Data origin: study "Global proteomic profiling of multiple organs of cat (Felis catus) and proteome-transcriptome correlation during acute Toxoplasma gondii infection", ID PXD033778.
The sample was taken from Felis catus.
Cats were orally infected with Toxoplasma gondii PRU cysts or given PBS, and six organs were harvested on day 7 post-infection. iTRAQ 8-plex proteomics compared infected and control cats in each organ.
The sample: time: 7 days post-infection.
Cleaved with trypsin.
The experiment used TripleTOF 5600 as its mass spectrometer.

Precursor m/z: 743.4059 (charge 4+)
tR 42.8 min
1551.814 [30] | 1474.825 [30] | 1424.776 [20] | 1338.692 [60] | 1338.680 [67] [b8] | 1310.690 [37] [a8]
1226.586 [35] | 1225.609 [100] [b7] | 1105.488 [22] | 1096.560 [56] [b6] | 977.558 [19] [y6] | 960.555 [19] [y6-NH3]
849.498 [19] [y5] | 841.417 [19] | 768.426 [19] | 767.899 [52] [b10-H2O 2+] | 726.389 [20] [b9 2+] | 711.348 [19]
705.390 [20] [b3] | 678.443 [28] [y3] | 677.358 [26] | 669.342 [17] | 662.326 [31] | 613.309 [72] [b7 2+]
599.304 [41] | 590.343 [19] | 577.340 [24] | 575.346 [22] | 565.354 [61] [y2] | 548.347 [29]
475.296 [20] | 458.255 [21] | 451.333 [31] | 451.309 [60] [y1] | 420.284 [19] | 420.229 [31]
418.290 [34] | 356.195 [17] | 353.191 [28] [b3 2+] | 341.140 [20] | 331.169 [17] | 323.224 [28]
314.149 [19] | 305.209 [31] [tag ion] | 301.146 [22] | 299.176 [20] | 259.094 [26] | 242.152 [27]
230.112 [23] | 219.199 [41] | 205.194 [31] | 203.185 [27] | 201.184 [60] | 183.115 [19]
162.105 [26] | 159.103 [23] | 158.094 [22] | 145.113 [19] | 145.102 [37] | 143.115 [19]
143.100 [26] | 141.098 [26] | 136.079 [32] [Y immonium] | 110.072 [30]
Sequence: (+304.21)-ERDVYEELLTQAEIQGNINK(+304.21) (almost certain, 99%)
Mods: an iTRAQ 8-plex tag on the N-terminus and an iTRAQ 8-plex tag on K20; Molecular formula: C115[13C]14H212N34[15N]2O43; Calculated mass: 2969.5919 Da; Share of listed intensity explained: 37%; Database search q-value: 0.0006; Neutral mass: 2969.594 Da; Order not fixed by the main ion series: E1-D3, V4-E6, T10-I14, G16-N17